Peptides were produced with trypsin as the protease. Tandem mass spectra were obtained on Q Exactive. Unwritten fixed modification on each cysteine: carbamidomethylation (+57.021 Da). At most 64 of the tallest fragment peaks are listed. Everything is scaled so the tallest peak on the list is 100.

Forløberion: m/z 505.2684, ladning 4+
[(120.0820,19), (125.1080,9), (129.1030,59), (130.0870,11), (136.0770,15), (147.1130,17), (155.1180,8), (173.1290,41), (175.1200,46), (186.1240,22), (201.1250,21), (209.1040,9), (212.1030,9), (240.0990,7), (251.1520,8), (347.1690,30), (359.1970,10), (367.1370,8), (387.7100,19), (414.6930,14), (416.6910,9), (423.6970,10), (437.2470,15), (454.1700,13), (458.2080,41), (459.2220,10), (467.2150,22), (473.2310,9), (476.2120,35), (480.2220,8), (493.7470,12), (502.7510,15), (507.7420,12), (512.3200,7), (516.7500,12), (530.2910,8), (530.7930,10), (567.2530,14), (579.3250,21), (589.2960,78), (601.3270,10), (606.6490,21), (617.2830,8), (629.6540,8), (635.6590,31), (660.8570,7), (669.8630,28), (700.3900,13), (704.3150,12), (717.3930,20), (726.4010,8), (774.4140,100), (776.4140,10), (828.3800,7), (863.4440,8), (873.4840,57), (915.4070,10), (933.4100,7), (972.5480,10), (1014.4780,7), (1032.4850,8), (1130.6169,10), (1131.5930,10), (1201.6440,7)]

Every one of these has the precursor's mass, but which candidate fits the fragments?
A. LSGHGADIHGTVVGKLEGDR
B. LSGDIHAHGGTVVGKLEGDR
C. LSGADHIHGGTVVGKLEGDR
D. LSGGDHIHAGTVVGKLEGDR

Candidate D.

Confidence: 99%
Annotated peaks:
  173.1290 a2+
  175.1200 y1+
  186.1240 GK internal
  201.1250 b2+
  209.1040 HA internal
  251.1520 HI internal
  347.1690 y3+
  359.1970 y6++
  367.1370 GGDH internal
  387.7100 y7++
  437.2470 y8++
  458.2080 y4-H2O+
  473.2310 b10++
  476.2120 y4+
  530.2910 y15+++
  567.2530 b6+
  589.2960 y5+
  601.3270 y12++
  606.6490 y18+++
  635.6590 y19+++
  660.8570 y13-H2O++
  669.8630 y13++
  717.3930 y6+
  726.4010 y14++
  774.4140 y7+
  873.4840 y8+
  972.5480 y9+
  1130.6169 y11+
  1201.6440 y12+